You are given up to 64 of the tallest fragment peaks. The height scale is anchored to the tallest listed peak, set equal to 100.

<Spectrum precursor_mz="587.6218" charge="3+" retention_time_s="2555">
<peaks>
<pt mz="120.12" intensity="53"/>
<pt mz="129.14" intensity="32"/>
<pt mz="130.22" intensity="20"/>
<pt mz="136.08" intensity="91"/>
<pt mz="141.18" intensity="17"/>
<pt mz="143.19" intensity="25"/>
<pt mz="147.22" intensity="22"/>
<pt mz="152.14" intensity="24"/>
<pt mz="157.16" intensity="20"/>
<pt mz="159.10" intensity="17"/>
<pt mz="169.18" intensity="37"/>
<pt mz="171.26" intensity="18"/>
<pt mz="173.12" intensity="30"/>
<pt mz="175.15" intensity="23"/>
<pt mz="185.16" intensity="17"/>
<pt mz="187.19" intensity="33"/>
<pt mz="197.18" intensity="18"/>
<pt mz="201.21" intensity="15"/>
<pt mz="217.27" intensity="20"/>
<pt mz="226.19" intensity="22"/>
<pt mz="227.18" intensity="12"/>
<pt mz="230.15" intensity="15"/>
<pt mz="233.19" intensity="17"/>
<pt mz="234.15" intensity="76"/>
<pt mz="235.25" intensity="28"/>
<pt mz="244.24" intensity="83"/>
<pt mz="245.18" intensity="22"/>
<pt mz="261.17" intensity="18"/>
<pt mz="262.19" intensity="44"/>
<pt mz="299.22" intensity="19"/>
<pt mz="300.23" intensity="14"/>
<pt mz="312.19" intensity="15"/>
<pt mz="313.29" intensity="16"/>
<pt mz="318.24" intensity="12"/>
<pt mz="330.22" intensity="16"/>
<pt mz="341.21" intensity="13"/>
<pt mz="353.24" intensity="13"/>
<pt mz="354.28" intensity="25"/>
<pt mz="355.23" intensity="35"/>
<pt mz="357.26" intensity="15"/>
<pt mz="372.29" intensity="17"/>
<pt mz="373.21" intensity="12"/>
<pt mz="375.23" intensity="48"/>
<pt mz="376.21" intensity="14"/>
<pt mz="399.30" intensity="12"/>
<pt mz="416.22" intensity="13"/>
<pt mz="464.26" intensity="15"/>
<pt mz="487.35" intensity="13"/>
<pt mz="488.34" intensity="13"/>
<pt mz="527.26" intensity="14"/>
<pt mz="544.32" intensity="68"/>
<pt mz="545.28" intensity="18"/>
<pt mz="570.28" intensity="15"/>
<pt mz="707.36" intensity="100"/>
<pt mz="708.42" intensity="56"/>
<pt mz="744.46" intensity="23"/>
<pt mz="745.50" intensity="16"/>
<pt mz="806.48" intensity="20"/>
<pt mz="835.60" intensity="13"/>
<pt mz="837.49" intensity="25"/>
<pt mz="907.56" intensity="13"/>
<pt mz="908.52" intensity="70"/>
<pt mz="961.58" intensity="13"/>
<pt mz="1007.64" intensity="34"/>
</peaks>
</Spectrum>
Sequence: NFIFSSSATVYGDQPK [99%]
PTMs: none; Error: +1.1 ppm; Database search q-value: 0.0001; Protein: UDP-glucose 4-epimerase (galE, P09147); Location: 118-133; Taxon: Escherichia coli; Neutral mass: 1759.844 Da; Order not fixed by the main ion series: N1-F2, F4-A8
Assigned peaks: 147.22 y1+ +K; 244.24 y2+ +P; 372.29 y3+ +Q; 487.35 y4+ +D; 544.32 y5+ +G; 707.36 y6+ +Y; 806.48 y7+ +V; 907.56 y8+ +T; 262.19 b2+ +NF; 375.23 b3+ +I; 129.14 y1-H2O+; 226.19 y2-H2O+; 355.23 y3-NH3+; 527.26 y5-NH3+; 357.26 b3-H2O+; 234.15 a2+; 354.28 y3-H2O+ or y6++; 120.12 imm F; 136.08 imm Y; 376.21 b3+ M+1; 545.28 y5+ M+1; 708.42 y6+ M+1

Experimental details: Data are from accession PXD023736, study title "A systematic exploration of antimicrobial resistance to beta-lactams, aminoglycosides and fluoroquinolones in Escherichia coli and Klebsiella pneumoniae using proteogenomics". The sample was obtained from Escherichia coli. Conditions of this sample: material: cell pellet; medium: Mueller-Hinton II broth; time: overnight culture. Enzymatic digestion was performed using trypsin. Data were collected with HCD fragmentation on Orbitrap Fusion Lumos. MS2 resolution: low (0.5 m/z tolerance).